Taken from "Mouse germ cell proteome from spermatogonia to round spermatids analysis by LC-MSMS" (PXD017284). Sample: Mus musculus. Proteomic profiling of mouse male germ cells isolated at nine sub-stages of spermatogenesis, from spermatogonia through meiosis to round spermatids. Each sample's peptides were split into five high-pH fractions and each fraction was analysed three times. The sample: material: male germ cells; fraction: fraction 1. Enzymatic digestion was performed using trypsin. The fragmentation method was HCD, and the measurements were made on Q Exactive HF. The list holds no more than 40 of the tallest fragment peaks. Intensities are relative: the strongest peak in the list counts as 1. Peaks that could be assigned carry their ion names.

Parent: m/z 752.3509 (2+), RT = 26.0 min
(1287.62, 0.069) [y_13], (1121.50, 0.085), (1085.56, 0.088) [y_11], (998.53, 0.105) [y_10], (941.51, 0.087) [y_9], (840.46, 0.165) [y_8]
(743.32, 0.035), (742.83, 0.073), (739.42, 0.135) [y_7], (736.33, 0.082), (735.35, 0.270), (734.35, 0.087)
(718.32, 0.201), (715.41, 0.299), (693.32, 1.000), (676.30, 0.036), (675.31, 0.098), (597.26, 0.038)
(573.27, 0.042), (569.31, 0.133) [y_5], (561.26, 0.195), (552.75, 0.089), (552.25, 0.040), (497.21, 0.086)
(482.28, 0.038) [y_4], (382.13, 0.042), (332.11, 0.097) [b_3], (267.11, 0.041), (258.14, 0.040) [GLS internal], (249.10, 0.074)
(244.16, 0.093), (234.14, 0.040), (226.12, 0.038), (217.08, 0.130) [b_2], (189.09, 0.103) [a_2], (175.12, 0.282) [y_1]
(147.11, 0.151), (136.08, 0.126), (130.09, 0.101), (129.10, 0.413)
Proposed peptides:
1. SEDSSGTTGLSGLHR | secure
Modifications: none
Precursor error: -5.9 ppm
Explained intensity: 28%
Cleavages seen: 10 of 14
Species: Mus musculus